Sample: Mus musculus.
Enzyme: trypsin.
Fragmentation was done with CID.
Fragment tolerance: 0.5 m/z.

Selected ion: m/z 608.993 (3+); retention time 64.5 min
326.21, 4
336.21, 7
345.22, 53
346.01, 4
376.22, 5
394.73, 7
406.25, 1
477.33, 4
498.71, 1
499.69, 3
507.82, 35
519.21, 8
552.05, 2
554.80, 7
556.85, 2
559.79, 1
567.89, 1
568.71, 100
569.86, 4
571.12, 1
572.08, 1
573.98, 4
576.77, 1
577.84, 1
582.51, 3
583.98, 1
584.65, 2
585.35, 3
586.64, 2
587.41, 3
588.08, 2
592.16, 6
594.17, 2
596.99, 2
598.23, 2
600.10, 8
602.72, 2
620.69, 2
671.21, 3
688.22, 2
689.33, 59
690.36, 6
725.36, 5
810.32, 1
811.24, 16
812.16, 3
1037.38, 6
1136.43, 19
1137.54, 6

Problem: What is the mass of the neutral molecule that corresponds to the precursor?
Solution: Neutral mass = 3 × (m/z − 1.00728) = 1823.957 Da.

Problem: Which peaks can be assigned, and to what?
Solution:
- y1, 376.22
- y2, 477.33
- y3, 592.16
- y4, 689.33
- y4 2+, 345.22
- y5 2+, 394.73
- y7 2+, 507.82
- b3, 585.35
- b5, 811.24
- b7, 1037.38
- b7 2+, 519.21
- b8, 1136.43
- b8 2+, 568.71
- y4-H2O, 671.21
- y4 iso1, 690.36
- b5 iso1, 812.16
- b8 iso1, 1137.54

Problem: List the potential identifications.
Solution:
1. [TMT6plex]-EPEPEPEVPDTK[TMT6plex], 99%

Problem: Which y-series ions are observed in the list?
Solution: y1, y2, y3, y4, y5 and y7.

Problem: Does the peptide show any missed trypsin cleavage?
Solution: There are none.